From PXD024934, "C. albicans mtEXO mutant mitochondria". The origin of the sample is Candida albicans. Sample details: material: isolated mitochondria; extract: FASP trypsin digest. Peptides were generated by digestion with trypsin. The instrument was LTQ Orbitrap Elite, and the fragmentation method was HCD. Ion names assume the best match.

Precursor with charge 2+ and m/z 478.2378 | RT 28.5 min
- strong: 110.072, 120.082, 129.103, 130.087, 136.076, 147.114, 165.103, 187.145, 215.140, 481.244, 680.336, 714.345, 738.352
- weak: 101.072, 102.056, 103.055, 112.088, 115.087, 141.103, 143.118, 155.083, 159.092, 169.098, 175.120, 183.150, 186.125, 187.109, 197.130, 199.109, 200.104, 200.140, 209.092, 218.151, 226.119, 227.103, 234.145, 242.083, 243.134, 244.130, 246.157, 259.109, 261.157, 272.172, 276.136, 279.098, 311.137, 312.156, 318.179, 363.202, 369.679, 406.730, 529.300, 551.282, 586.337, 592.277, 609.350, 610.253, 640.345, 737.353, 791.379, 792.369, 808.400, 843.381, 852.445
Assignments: imm(F) (120.082); y1-H2O (129.103); imm(Y) (136.076); y1 (147.114); y1-NH3 (130.087); y4 (481.244); y6 (680.336); imm(Q) (101.072); b2 (276.136); y3 (318.179); y7-NH3 (791.379); b2-NH3 (259.109); y2 (261.157); y2-NH3 (244.130); y5-NH3 (592.277); y7 (808.400)
Proposed sequence: FQAQYGNK
Estimated probability: 99%
Next best: none
Molecular formula: C43H62N12O13
Theoretical neutral mass: 954.4559 Da
Mass error: +5.3 ppm
Matched intensity: 45%
From protein: Altered inheritance of mitochondria protein 23, mitochondrial (AIM23, Q59YU1)
Position in protein: 31-38
Protein's organism: Candida albicans
Measured neutral mass: 954.461 Da